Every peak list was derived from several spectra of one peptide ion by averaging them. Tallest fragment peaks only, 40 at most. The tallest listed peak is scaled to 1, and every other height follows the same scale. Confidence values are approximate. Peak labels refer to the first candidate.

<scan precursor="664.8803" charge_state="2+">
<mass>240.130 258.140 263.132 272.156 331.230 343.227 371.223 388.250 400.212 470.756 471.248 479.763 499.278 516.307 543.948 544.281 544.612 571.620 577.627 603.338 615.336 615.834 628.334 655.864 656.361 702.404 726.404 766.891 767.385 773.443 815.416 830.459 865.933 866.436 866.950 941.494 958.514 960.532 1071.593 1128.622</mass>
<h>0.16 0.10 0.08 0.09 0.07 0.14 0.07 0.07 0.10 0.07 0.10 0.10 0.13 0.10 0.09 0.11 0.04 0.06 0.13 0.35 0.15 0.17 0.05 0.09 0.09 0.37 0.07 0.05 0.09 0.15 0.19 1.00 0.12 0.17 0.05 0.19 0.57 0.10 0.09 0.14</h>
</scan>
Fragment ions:
- y3 +ALK, 331.230
- y4 +G, 388.250
- y6 +GA, 516.307
- y7 +S, 603.338
- y8 +V, 702.404
- y9 +A, 773.443
- y10 +G, 830.459
- y11 +Q, 958.514
- y11++, 479.763
- y12 +L, 1071.593
- y13 +G, 1128.622
- y14++ +T, 615.336
- b3 +VTG, 258.140
- b4 +L, 371.223
- b5 +Q, 499.278
- b8 +GAV, 726.404
- b11 +SGA, 941.494
- y11-H2O++, 470.756
- y11-NH3++, 471.248
- b3-H2O, 240.130
- a4, 343.227
- parent-H2O++, 655.864
- parent-NH3++, 656.361
- int(TGL), 272.156
- int(TGLQ), 400.212
- y14++ M+1, 615.834
ID: VTGLQGAVSGAGALK
Reliability: 99%
Competing matches: none close
Modifications: none | Formula: C57H101N17O19 | Theoretical neutral mass: 1327.7460 Da | Share of listed intensity explained: 78% | Residues whose order the peaks leave open: G10-A11, A13-K15

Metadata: Organism of origin: Zea mays. These are CID spectra.